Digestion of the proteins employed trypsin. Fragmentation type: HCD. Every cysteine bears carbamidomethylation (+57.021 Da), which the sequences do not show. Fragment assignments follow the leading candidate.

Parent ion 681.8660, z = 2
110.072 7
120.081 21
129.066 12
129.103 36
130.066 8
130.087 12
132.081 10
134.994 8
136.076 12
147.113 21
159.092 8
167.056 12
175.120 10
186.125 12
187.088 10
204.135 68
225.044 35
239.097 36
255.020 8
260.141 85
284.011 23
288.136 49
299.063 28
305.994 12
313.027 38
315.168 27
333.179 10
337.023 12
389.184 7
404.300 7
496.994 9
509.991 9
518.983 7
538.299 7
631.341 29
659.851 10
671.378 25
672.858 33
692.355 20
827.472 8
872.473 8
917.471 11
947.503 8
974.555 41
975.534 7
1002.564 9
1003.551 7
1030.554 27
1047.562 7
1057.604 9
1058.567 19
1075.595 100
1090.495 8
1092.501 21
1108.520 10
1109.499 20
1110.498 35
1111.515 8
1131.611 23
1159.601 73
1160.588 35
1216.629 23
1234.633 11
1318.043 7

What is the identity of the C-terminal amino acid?
K (lysine).

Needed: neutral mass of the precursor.
1361.717 Da = 2 × (m/z − 1.00728).

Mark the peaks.
* 147.113 = y1 +K
* 204.135 = y2 +G
* 333.179 = y3 +E
* 671.378 = y6 +PQL
* 827.472 = y7 +R
* 974.555 = y8 +F
* 1075.595 = y9 +T
* 538.299 = y9²⁺
* 631.341 = y10²⁺ +W
* 288.136 = b2 +TW
* 389.184 = b3 +T
* 692.355 = b5 +FR
* 917.471 = b7 +PQ
* 1030.554 = b8 +L
* 1159.601 = b9 +E
* 1216.629 = b10 +G
* 129.103 = y1-H2O
* 130.087 = y1-NH3
* 186.125 = y2-H2O
* 315.168 = y3-H2O
* 1058.567 = y9-NH3
* 260.141 = a2
* 1002.564 = a8
* 672.858 = precursor-H2O²⁺
* 120.081 = Imm-F
* 159.092 = Imm-W

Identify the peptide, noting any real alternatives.
TWTFRPQLEGK - near certain, 99%

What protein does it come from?
Nucleoplasmin-2 (NPM2, Q86SE8), residues 29 to 39.

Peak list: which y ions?
y1, y2, y3, y6, y7, y8, y9 and y10.

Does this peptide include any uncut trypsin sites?
No missed sites.

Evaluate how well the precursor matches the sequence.
Calc. m/z 681.8619, error +6.1 ppm.